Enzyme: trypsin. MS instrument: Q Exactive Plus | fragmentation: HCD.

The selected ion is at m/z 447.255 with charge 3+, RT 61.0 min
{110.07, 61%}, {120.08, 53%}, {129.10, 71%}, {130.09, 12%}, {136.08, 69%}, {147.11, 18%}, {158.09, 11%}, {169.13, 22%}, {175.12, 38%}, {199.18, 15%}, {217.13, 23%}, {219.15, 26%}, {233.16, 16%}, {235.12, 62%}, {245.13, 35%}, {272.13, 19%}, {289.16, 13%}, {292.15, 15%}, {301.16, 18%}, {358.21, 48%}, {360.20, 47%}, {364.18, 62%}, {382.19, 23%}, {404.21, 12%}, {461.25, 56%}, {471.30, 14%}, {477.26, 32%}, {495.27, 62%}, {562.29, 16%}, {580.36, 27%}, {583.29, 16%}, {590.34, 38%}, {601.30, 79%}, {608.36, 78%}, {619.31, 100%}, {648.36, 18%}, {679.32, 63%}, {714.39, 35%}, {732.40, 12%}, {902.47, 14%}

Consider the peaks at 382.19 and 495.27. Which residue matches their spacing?
With a residue mass of 113.08, leucine or isoleucine (L/I) matches the gap of 113.08.

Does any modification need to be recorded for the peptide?
Negative.

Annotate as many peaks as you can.
175.12 -> y1 +R; 289.16 -> y2 +N; 360.20 -> y3 +A; 461.25 -> y4 +T; 562.29 -> y5 +T; 619.31 -> y6 +G; 732.40 -> y7 +L; 235.12 -> b2 +HP; 382.19 -> b3 +F; 495.27 -> b4 +L; 608.36 -> b5 +L; 158.09 -> y1-NH3; 272.13 -> y2-NH3; 601.30 -> y6-H2O; 301.16 -> y6-H2O²⁺; 714.39 -> y7-H2O; 364.18 -> b3-H2O; 477.26 -> b4-H2O; 590.34 -> b5-H2O; 580.36 -> a5; 217.13 -> int(PF-CO); 245.13 -> int(PF); 358.21 -> int(PFL); 471.30 -> int(PFLL); 110.07 -> imm(H); 120.08 -> imm(F)

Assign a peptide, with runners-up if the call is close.
HPFLLLGTTANR (prob. 0.99)

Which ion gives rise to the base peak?
The ion y6 accounts for m/z 619.31: the last 6 residues (GTTANR), charge 1+.

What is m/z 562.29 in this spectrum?
m/z 562.29 represents y5, namely the last 5 residues (TTANR), charge 1+.

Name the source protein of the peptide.
Mannose-1-phosphate guanylyltransferase regulatory subunit alpha (GMPPA, Q96IJ6), residues 135 to 146.